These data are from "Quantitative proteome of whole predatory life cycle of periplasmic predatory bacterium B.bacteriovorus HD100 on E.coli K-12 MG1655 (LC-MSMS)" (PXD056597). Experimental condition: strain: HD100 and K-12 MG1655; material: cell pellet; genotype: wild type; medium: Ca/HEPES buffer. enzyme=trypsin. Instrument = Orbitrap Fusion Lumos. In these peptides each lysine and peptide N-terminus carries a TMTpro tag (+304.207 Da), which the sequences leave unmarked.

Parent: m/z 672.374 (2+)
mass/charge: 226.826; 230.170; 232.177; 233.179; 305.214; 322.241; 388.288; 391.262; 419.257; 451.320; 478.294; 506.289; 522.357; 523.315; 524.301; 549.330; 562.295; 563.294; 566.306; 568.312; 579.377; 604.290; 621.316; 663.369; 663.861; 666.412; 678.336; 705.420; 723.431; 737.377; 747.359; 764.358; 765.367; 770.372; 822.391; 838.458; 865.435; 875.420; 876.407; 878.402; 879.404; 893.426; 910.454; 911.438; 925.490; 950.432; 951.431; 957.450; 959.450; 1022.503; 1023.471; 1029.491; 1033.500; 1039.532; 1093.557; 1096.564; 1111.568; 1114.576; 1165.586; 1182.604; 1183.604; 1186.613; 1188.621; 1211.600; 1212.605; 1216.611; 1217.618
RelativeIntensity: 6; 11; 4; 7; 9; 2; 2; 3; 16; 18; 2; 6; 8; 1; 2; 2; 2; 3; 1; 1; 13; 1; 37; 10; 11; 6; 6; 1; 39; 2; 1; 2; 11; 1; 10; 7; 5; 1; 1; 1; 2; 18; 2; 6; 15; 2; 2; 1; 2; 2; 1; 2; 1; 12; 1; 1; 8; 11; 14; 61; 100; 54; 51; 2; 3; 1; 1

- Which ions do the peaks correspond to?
  451.320 → y1 +K
522.357 → y2 +A
579.377 → y3 +G
666.412 → y4 +S
723.431 → y5 +G
838.458 → y6 +D
925.490 → y7 +S
419.257 → b1 +N
506.289 → b2 +S
621.316 → b3 +D
678.336 → b4 +G
765.367 → b5 +S
822.391 → b6 +G
893.426 → b7 +A
705.420 → y5-H2O
604.290 → b3-NH3
747.359 → b5-H2O
875.420 → b7-H2O
876.407 → b7-NH3
391.262 → a1
478.294 → a2
737.377 → a5
865.435 → a7
663.369 → precursor-H2O^2
663.861 → precursor-NH3^2
305.214 → cleaved tag

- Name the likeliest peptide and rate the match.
  NSDGSGAK (very strong)

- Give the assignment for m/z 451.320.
  mz=451.320; ion=y1; description=the last residue (K), charge 1+